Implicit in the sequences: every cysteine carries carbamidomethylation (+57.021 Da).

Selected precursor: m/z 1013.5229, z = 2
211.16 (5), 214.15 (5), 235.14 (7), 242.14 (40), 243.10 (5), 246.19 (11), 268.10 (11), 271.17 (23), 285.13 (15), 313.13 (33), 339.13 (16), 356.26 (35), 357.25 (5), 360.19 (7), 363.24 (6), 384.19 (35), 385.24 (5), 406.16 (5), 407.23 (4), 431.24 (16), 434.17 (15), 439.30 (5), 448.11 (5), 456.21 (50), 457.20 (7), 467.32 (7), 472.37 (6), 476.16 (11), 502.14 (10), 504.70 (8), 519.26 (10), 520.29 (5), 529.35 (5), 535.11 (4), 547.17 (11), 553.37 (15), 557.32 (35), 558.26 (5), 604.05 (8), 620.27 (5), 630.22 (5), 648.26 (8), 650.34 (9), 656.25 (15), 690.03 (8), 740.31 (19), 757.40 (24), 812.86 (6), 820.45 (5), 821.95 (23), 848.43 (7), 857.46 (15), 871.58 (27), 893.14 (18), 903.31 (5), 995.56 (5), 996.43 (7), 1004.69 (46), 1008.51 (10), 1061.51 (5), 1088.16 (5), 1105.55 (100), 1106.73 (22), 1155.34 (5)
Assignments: 1105.55 y10 | 456.21 y4 | 1004.69 precursor-H2O 2+ | 242.14 b3 | 557.32 y5 | 356.26 a5 | 384.19 b5 | 313.13 b4 | 871.58 y8 | 757.40 y7 | 821.95 y15 2+ | 1106.73 y10 isotope | 740.31 y14 2+ or y7-NH3 | 893.14 y17 2+ | 857.46 y16 2+ | 285.13 a4 | 553.37 y10 2+ | 656.25 y6 | 547.17 b6 | 246.19 y2 | 519.26 a6 | 1008.51 y9 | 690.03 y13 2+ | 648.26 b7 | 457.20 y4 isotope | 630.22 b7-H2O | 558.26 y5 isotope | 529.35 b6-H2O | 903.31 b10-H2O | 620.27 a7 | 820.45 b9 | 385.24 b5 isotope | 439.30 y4-NH3 | 214.15 a3 | 1155.34 b12
Assignment: AGIAAYTGDTPHNTVTPIAR
Match confidence: 99%
PTMs: none | Error: +1.6 ppm | Share of listed intensity explained: 74% | Cleavages seen: 14 of 19 | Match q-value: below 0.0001 | Protein match: Galactose-1-phosphate uridylyltransferase (galT, P39575) | Order not shown by the fragments: A1-I3, G8-D9, P17-I18, A19-R20

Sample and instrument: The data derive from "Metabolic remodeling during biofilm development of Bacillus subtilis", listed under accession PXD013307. Material from Bacillus subtilis subsp. subtilis NCIB 3610 = ATCC 6051 = DSM 10 was analysed. Cell pellets lysed in 6 M guanidine HCl with heating, methanol precipitation, reduction/alkylation (TCEP/CAA) in urea, overnight trypsin digestion, Strata-X desalting; peptides analysed by nanoLC-MS/MS on Orbitrap instruments. The sample: strain: NCIB 3610; material: pellicle biofilm cells; time: 32 h. The digesting enzyme was trypsin. Peptide fragmentation: HCD. Fragments were measured at unit resolution, so match them within 0.5 m/z.